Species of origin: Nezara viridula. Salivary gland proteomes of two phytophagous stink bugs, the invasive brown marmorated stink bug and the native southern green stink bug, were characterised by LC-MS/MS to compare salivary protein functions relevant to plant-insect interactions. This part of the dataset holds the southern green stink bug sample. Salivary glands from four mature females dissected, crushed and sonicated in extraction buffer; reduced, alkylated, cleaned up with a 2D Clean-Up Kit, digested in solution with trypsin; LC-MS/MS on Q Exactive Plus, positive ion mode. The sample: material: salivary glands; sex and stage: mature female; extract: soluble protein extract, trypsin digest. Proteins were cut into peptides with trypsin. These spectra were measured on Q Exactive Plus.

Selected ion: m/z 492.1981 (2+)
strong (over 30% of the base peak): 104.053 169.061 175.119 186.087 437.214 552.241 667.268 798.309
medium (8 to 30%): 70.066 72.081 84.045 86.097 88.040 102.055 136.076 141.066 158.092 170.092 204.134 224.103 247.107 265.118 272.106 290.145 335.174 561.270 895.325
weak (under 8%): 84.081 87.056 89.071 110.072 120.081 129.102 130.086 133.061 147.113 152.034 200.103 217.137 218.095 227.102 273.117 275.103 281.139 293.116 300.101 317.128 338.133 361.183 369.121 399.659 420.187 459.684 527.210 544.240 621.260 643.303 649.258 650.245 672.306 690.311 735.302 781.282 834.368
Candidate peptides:
- ANMN(deam)DFDR (confidence 99%)
Precursor error: +0.2 ppm
Intensity explained: 58%
Cleavages seen: 6 of 7
From protein: Large ribosomal subunit protein eL14 (NEZAVI_LOCUS617, A0A9P0E848)
Residues: 102-109
Taxon: Nezara viridula
Measured neutral mass: 982.382 Da
Residues the ladder does not order: A1-N2
Fragment annotation: 87.06 = imm N, 88.04 = imm D, 104.05 = imm M, 120.08 = imm F, 158.09 = a2, 169.06 = b2-NH3, 175.12 = y1, 186.09 = b2, 273.12 = y2-NH3, 290.15 = y2, 300.10 = b3-NH3, 317.13 = b3, 399.66 = y6^2, 420.19 = y3-NH3, 437.21 = y3, 552.24 = y4, 649.26 = y5-H2O, 650.25 = y5-NH3, 667.27 = y5, 781.28 = y6-NH3, 798.31 = y6, 895.33 = y7-NH3